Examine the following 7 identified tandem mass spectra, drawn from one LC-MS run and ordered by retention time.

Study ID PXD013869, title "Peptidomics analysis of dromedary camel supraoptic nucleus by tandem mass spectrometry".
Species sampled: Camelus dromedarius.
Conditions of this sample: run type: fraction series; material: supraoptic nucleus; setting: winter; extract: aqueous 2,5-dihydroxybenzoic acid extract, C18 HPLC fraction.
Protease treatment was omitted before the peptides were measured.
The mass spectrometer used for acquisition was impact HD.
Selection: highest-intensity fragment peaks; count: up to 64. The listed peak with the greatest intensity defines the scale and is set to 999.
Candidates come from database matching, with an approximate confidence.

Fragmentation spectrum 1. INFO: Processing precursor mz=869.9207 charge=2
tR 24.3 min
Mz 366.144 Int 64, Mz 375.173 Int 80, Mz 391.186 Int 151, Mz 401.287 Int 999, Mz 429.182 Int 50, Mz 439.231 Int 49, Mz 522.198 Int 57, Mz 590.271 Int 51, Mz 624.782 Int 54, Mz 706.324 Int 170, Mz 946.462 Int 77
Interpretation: PYNM[Oxidation]LAPKATSGTKED
Estimated probability: 90%
Modifications: oxidation on M4
Formula: C74H119N19O27S
Monoisotopic mass: 1737.8244 Da
Matched intensity: 25%
From protein: Cytochrome c oxidase subunit 5B, mitochondrial (Cadr_000029869, A0A5N4CDV7)
Position in protein: 65-80
Ions assigned: 391.186 is y3, 375.173 is b3, 522.198 is b4, 706.324 is b6

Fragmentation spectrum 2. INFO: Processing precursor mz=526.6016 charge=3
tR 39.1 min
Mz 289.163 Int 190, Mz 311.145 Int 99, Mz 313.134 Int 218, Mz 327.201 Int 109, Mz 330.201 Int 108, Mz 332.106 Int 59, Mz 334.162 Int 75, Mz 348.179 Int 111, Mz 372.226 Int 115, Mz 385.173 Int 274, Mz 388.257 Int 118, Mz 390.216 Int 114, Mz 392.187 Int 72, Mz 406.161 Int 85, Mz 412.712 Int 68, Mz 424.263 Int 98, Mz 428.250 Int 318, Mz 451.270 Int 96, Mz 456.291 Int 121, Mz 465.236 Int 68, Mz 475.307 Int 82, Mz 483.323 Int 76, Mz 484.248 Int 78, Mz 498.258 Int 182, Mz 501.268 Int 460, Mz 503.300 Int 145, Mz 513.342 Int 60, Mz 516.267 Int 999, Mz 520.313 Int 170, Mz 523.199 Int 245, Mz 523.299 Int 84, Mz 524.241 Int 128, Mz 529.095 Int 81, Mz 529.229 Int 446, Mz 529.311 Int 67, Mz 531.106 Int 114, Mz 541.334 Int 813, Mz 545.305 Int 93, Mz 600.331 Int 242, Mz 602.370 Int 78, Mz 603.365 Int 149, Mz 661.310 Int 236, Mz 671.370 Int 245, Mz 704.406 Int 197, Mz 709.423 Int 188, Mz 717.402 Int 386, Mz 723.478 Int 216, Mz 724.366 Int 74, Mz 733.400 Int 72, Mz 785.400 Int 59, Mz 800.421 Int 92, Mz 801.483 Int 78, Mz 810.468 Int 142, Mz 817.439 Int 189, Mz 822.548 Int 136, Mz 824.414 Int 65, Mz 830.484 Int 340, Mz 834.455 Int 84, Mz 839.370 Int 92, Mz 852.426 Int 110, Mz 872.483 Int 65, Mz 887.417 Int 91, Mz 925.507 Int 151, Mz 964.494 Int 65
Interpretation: FEEPKFEAVEKPQ
Estimated probability: 90%
Modifications: none
Formula: C73H108N16O23
Monoisotopic mass: 1576.7773 Da
Matched intensity: 13%
From protein: ATP synthase peripheral stalk subunit F6, mitochondrial (Cadr_000001018, A0A5N4EK76)
Position in protein: 179-191
Ions assigned: 372.226 is y3, 501.268 is y4, 600.331 is y5, 671.370 is y6, 800.421 is y7, 406.161 is b3, 484.248 is y4-NH3, 465.236 is y8-H2O 2+

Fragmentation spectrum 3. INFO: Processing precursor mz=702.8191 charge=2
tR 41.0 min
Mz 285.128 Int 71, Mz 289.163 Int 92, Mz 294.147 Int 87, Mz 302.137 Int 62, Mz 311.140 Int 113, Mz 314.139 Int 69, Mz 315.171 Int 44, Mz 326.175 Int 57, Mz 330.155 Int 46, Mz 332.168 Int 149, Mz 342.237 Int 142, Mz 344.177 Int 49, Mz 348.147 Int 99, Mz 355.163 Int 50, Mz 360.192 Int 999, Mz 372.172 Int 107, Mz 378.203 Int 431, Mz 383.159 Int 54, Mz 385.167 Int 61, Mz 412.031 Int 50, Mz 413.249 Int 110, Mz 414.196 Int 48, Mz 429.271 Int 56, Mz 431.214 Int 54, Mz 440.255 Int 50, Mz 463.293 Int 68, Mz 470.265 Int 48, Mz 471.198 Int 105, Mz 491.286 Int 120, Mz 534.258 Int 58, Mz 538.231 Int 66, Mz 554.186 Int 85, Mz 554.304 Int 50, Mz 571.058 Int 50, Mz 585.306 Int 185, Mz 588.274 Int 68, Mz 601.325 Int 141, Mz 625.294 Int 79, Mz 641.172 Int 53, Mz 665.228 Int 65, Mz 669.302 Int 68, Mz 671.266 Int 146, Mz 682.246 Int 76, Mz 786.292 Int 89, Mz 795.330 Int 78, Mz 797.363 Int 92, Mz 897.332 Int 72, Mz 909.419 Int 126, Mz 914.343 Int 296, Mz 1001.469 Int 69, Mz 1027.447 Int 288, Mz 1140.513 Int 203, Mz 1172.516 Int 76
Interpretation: YTLLQDHEGDVD
Estimated probability: 99%
Modifications: none
Formula: C60H89N15O24
Monoisotopic mass: 1403.6205 Da
Matched intensity: 51%
From protein: Microtubule-associated protein (Cadr_000019613, A0A5N4D0Z7)
Position in protein: 19-30
Ions assigned: 348.147 is y3, 671.266 is y6, 786.292 is y7, 914.343 is y8, 1027.447 is y9, 1140.513 is y10, 378.203 is b3, 491.286 is b4, 1172.516 is b10, 897.332 is y8-NH3, 360.192 is b3-H2O, 601.325 is b5-H2O, 463.293 is a4, 470.265 is internal LLQD

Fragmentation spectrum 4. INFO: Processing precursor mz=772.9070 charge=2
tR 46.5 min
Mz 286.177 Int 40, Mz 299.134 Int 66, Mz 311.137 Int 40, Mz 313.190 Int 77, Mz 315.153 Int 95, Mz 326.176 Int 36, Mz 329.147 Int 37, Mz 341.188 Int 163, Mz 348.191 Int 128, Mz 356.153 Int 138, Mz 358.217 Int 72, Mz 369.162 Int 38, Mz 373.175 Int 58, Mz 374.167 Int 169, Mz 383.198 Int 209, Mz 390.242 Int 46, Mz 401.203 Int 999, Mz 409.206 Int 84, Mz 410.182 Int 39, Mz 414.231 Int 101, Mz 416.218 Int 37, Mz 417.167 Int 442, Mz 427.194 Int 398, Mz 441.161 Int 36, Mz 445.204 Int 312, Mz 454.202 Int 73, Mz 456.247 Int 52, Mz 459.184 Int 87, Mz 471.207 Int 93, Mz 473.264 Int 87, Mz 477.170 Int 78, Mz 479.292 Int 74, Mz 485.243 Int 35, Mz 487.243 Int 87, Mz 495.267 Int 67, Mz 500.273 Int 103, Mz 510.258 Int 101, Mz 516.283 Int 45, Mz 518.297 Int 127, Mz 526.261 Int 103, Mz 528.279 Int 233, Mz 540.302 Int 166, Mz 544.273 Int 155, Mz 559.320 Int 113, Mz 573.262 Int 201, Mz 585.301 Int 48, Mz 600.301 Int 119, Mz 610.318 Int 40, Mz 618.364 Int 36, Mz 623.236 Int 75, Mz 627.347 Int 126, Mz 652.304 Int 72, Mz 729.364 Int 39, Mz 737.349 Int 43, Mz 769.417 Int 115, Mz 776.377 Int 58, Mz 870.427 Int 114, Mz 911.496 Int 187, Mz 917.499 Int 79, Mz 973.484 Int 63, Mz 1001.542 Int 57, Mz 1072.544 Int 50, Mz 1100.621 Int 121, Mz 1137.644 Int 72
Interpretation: SAQSAVDGRTVNLNL
Estimated probability: 90%
Modifications: none
Formula: C63H109N21O24
Monoisotopic mass: 1543.7954 Da
Matched intensity: 25%
From protein: Rho-related GTP-binding protein RhoG (Cadr_000015180, A0A5N4DPA4)
Position in protein: 41-55
Ions assigned: 473.264 is y4, 1001.542 is y9, 1100.621 is y10, 374.167 is b4, 445.204 is b5, 544.273 is b6, 973.484 is b10, 487.243 is b10 2+, 1072.544 is b11, 456.247 is y4-NH3, 356.153 is b4-H2O, 427.194 is b5-H2O, 526.261 is b6-H2O, 516.283 is a6, 373.175 is internal SAVD

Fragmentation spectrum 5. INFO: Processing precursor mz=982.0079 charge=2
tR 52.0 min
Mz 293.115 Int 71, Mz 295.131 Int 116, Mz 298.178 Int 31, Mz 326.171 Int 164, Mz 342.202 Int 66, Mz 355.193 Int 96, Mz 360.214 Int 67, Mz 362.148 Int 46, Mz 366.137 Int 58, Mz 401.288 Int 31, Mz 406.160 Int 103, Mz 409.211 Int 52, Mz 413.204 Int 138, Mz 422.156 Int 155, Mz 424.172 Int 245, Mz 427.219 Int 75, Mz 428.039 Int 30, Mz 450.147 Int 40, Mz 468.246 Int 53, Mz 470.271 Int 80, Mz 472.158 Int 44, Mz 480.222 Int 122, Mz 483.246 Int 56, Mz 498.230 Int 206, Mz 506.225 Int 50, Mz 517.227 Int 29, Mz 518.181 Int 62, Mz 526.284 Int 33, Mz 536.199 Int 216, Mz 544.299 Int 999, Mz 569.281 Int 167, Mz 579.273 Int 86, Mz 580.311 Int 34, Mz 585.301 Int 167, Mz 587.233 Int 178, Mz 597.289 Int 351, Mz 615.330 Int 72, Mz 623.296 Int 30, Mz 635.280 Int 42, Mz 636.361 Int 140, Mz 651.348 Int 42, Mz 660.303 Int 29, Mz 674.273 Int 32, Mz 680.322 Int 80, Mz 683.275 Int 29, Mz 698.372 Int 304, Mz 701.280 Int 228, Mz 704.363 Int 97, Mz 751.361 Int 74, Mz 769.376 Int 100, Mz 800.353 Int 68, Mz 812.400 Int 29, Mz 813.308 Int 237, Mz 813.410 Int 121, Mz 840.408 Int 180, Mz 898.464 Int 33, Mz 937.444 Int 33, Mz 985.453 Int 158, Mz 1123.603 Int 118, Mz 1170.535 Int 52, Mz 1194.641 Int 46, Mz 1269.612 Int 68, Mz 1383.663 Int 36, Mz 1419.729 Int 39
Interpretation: EAAPEVTAAPKPDAAPSIDL
Estimated probability: 90%
Modifications: none
Formula: C86H139N21O31
Monoisotopic mass: 1961.9946 Da
Matched intensity: 38%
From protein: Clathrin coat assembly protein AP180 (Cadr_000009975, A0A5N4DX53)
Position in protein: 356-375
Ions assigned: 360.214 is y3, 544.299 is y5, 1123.603 is y11, 1194.641 is y12, 597.289 is b6, 769.376 is b8, 840.408 is b9, 342.202 is y3-H2O, 526.284 is y5-H2O, 579.273 is b6-H2O, 680.322 is b7-H2O, 751.361 is b8-H2O, 298.178 is internal PSI, 326.171 is internal PEV, 413.204 is internal PSID, 427.219 is internal PEVT, 580.311 is internal PKPDAA

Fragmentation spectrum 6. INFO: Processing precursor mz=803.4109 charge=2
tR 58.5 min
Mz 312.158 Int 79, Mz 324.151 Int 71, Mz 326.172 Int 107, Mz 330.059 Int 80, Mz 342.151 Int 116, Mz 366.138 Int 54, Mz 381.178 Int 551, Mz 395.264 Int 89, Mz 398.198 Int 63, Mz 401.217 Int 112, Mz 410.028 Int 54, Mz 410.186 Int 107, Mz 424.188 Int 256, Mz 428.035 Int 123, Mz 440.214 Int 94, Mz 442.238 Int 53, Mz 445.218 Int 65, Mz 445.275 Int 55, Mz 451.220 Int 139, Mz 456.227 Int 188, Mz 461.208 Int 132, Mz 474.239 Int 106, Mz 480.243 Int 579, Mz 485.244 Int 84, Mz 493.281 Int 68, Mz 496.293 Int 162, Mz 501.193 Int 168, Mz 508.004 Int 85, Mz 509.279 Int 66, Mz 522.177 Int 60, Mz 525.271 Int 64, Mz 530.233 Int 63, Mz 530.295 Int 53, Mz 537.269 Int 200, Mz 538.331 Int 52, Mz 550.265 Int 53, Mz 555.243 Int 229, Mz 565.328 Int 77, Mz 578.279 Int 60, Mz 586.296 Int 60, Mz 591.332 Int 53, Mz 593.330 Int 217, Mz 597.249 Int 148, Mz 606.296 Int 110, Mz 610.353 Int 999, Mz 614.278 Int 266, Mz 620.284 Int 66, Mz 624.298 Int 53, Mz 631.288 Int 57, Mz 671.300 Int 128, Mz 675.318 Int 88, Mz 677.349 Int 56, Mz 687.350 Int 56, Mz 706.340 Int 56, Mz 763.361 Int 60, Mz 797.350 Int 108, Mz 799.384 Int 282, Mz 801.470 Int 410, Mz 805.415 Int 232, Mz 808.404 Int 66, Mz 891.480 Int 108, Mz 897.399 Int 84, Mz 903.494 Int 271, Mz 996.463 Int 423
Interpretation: AADQDLGPEVPPEGVL-[Amidated]
Estimated probability: 90%
Modifications: amidation on the C-terminus
Formula: C70H112N18O25
Monoisotopic mass: 1604.8046 Da
Matched intensity: 37%
From protein: ProSAAS (ProSAAS, A0A5N4C195)
Position in protein: 224-239
Ions assigned: 610.353 is y6, 501.193 is b5, 614.278 is b6, 671.300 is b7, 897.399 is b9, 996.463 is b10, 597.249 is b6-NH3, 326.172 is internal PEV, 381.178 is internal PPEG, 480.243 is internal PPEGV

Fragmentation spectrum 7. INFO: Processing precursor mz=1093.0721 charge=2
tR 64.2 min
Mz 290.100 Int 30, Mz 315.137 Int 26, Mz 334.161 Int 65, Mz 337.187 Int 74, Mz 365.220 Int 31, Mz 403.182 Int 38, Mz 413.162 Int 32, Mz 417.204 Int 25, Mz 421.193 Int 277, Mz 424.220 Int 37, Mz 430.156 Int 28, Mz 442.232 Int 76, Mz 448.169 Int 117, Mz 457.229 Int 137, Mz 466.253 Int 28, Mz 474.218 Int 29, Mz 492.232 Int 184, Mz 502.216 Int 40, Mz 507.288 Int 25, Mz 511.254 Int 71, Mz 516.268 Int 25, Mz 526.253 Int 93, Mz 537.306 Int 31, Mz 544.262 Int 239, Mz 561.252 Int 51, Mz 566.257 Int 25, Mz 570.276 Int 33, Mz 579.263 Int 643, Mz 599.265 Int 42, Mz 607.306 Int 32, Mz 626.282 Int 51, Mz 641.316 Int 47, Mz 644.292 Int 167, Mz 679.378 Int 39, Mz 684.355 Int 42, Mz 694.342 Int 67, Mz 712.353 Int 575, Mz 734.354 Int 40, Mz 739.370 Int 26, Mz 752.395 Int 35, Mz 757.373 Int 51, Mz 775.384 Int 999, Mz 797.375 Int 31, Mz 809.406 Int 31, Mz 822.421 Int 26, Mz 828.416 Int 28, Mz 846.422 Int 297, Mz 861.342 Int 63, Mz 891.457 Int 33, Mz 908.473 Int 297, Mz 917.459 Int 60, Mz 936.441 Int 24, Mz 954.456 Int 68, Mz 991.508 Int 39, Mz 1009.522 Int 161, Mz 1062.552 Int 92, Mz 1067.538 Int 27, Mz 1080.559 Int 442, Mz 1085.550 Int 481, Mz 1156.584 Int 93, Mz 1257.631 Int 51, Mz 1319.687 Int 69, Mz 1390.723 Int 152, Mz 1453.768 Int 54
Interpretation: HGRRASSDSLKSINLAASVES
Estimated probability: 90%
Modifications: none
Formula: C89H153N31O33
Monoisotopic mass: 2184.1247 Da
Matched intensity: 11%
From protein: Piezo-type mechanosensitive ion channel component 2 (Cadr_000028633, A0A5N4CH33)
Position in protein: 1750-1770
Ions assigned: 334.161 is y3, 421.193 is y4, 492.232 is y5, 507.288 is b4, 752.395 is b7, 954.456 is b9, 1067.538 is b10, 403.182 is y4-H2O, 474.218 is y5-H2O, 936.441 is b9-H2O